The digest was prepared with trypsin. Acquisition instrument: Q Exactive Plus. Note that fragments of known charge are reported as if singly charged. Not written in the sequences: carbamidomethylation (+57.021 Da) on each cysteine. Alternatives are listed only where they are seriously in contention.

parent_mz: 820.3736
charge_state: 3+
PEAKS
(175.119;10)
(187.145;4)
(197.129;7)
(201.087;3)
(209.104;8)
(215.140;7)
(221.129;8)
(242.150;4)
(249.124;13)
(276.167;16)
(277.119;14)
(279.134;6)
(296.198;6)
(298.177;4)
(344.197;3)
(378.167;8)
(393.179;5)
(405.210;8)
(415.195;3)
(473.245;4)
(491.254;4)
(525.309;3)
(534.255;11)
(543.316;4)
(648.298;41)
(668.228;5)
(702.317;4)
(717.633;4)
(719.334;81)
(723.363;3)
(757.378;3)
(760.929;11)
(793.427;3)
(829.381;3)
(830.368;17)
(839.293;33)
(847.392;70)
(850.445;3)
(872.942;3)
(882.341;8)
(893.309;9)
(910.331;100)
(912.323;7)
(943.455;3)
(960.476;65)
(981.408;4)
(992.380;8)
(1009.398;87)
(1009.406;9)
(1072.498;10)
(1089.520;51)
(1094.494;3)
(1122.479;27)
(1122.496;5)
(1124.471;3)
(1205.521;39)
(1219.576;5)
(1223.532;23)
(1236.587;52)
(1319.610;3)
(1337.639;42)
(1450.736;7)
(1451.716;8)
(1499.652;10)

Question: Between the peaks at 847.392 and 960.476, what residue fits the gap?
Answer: For a gap of 113.084, the match is leucine or isoleucine (L/I), with residue mass 113.084.

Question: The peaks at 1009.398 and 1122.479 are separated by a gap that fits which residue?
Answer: Here the gap is 113.081, a match for leucine or isoleucine (L/I) with its residue mass of 113.084.

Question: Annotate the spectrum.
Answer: 910.331 = b9+ | 1009.398 = b10+ | 719.334 = y6+ | 847.392 = y7+ | 960.476 = y8+ | 1236.587 = y10+ | 1089.520 = y9+ | 1337.639 = y11+ | 648.298 = y5+ | 1205.521 = b12-H2O+ | 839.293 = b8+ | 1122.479 = b11+ | 1223.532 = b12+ | 830.368 = y7-NH3+ | 276.167 = y2+ | 277.119 = int FE | 249.124 = int TF | 534.255 = y4+ | 175.119 = y1+ | 1499.652 = b14+ | 1072.498 = y9-NH3+ | 893.309 = b9-NH3+ | 992.380 = b10-NH3+ | 378.167 = int TFE | 221.129 = int TF-CO | 209.104 = b2+ | 882.341 = a9+ | 405.210 = y3+ | 197.129 = int LT-H2O | 215.140 = int LT | 668.228 = b6+ | 242.150 = int LQ | 981.408 = a10+ | 491.254 = int LTFE | 187.145 = int LT-CO | 943.455 = y8-NH3+ | 415.195 = y7-H2O++ | 829.381 = y7-H2O+ | 1094.494 = a11+

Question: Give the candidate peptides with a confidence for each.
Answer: AHNDDDNGAVLTFELQANEETR - 0.99

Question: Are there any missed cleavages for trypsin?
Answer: None present.

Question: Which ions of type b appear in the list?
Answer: b2, b6, b8, b9, b10, b11, b12 and b14.